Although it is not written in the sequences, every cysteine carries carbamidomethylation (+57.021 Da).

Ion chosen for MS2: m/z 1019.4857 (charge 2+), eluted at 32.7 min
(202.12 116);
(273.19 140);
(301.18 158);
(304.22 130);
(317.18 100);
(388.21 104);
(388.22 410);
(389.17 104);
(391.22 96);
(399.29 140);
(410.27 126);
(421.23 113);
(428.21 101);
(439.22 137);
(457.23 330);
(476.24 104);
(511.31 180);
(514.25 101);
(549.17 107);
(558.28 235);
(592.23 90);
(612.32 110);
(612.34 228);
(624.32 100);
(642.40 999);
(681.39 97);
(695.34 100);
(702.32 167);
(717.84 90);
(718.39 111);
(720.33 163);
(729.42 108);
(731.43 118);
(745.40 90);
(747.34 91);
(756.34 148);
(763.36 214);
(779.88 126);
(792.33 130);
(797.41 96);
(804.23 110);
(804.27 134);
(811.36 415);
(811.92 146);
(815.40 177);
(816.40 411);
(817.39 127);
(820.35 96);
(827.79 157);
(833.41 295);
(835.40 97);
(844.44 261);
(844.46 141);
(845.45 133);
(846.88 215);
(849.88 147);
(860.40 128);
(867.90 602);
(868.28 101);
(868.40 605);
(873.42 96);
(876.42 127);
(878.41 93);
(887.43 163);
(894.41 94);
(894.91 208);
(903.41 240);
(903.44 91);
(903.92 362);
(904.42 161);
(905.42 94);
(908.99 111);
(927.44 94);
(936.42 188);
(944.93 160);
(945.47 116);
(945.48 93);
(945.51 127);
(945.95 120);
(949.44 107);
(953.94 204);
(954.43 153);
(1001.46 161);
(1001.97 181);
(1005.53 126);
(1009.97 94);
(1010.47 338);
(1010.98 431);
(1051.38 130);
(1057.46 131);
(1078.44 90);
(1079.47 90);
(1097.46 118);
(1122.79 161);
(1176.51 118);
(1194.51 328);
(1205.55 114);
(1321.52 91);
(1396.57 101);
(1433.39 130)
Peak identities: b2 202.12 | a3 273.19 | b3 301.18 | y3 304.22 | b4 388.22 | b4+i 389.17 | y4-18 399.29 | b5-18 457.23 | b6-18 558.28 | y6 642.40 | b8-18 702.32 | b8 720.33 | y7 729.42 | b9-18 815.40 | b9-17 816.40 | b9-17+i 817.39 | b9 833.41 | y8 844.44 | prec-18^2 1010.98 | b11-17 1078.44 | b12-18 1176.51 | b12 1194.51 | y11 1205.55 | b14 1396.57
Candidate sequences:
1. SNVSSTGSIDM[Oxidation]VDSPQLATL (prob. 0.90)
Mods: oxidation on M11 | Elemental formula: C83H140N22O35S | Precursor mass error: -0.2 ppm | Explained intensity: 33% | Backbone bonds with an ion: 9 of 19 | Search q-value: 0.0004 | Neutral mass: 2036.957 Da | Residues the ladder does not order: S1-N2, S5-S8, D10-V12, P15-L17, A18-L20

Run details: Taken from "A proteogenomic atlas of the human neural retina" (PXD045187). The biological material was derived from Homo sapiens. Sample details: material: neural retina; clinical group: healthy (no visual impairment). Digestion was done with chymotrypsin. Which instrument? timsTOF Pro 2. Low-resolution MS/MS; allow 0.5 m/z on fragment masses.